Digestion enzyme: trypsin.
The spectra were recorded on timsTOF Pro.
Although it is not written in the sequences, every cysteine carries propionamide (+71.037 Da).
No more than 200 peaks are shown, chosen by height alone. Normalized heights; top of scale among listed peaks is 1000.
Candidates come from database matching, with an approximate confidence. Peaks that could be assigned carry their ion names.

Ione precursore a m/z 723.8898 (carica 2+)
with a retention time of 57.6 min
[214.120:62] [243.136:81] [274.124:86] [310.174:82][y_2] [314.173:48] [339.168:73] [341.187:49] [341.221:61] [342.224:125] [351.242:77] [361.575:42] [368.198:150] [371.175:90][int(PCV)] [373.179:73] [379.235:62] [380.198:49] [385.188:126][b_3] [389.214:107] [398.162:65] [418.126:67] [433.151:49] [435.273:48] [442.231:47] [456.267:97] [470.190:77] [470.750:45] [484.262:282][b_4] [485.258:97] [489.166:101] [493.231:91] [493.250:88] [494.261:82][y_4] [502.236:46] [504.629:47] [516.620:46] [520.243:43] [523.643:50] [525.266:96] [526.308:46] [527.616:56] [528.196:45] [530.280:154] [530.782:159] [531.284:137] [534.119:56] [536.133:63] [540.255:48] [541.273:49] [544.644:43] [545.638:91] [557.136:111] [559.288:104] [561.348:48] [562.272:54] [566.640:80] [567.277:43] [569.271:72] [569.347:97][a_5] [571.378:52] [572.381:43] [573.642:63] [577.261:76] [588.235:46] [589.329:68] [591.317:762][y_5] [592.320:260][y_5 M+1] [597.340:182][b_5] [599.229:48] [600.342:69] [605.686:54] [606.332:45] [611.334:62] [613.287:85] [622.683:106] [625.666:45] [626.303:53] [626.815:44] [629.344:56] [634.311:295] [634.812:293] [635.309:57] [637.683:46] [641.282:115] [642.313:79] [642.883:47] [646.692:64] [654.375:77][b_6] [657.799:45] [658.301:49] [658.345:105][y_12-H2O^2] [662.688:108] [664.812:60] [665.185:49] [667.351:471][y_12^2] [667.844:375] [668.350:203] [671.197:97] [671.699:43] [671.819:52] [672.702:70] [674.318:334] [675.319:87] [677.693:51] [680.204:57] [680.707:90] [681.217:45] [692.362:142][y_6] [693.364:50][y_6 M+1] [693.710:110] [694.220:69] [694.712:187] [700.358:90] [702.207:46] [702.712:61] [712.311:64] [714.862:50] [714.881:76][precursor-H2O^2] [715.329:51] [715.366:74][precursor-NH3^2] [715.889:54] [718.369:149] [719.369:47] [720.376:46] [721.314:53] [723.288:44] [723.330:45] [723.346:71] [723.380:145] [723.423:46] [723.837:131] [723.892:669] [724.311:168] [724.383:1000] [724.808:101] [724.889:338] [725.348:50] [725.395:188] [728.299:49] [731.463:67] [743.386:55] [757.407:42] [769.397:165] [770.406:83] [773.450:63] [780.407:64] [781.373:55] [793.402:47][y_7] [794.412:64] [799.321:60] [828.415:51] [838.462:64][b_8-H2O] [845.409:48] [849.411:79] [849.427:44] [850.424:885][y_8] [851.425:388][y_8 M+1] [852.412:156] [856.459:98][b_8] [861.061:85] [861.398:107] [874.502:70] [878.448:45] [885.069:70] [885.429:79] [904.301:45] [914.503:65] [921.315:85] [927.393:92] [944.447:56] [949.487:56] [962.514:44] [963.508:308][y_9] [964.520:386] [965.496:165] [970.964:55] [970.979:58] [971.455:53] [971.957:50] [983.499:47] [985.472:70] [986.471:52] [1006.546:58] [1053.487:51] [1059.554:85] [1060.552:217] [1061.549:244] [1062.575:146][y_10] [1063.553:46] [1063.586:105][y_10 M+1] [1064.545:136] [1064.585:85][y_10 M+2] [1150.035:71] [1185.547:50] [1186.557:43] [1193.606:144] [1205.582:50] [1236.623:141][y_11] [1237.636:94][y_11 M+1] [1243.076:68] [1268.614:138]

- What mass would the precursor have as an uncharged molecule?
  Take the m/z, subtract 1.00728, multiply what remains by 2, and you get 1445.765 Da.

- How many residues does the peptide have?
  It contains 13 residues.

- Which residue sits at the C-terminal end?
  K = lysine.

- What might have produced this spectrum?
  LPCVLGTTPPSYK
Reliability: 99%
Other contenders: none